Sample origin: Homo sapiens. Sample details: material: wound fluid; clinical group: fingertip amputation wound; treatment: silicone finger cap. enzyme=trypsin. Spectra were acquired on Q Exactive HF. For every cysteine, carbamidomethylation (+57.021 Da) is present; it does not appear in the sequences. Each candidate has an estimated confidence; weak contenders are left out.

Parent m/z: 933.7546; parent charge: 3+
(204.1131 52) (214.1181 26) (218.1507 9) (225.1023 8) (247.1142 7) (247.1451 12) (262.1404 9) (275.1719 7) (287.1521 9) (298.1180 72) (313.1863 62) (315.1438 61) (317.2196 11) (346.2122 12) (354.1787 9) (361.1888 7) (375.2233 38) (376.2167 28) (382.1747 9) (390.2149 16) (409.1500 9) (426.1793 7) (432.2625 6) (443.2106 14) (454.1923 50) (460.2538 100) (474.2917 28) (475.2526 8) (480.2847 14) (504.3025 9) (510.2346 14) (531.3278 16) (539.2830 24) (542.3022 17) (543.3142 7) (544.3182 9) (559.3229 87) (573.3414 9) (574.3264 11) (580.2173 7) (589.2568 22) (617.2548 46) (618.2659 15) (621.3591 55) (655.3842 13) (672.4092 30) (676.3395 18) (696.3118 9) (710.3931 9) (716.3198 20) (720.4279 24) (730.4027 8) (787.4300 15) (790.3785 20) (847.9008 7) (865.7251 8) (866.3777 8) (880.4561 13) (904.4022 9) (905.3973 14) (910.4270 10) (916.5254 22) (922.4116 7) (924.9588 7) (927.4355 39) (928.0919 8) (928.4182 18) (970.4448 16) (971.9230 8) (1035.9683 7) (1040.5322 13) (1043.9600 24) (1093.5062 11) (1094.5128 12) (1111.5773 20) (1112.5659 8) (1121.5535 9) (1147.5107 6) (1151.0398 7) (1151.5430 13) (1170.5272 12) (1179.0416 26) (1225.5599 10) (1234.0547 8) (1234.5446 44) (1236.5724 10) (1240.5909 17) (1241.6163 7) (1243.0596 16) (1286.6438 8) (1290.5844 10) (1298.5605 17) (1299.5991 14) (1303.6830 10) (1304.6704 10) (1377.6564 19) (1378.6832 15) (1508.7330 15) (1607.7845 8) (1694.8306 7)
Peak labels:
275.1719 → y2
287.1521 → a2
298.1180 → b2-NH3
315.1438 → b2
361.1888 → internal NVF
376.2167 → y3
426.1793 → b3-NH3
443.2106 → b3
539.2830 → y4
676.3395 → y5
696.3118 → b6-NH3
790.3785 → y6
910.4270 → y7-NH3
927.4355 → y7
928.0919 → precursor-NH3^3+
928.4182 → precursor-NH3^3+ isotope
970.4448 → y16^2+
1040.5322 → y8
1043.9600 → y17^2+
1093.5062 → y18^2+
1111.5773 → y9
1170.5272 → y20-NH3^2+
1179.0416 → y20^2+
1234.0547 → y21-H2O^2+
1234.5446 → y21-NH3^2+
1240.5909 → y10
1243.0596 → y21^2+
1298.5605 → y22-NH3^2+
1377.6564 → y11
Candidate sequences: {"WQQGNVFSCS[-18.0106]VM[+15.9949]HEALHNHYTQK": "45%", "WQQGNVFS[-18.0106]CSVM[+15.9949]HEALHNHYTQK": "45%"}
Same sequence; the site is what is uncertain.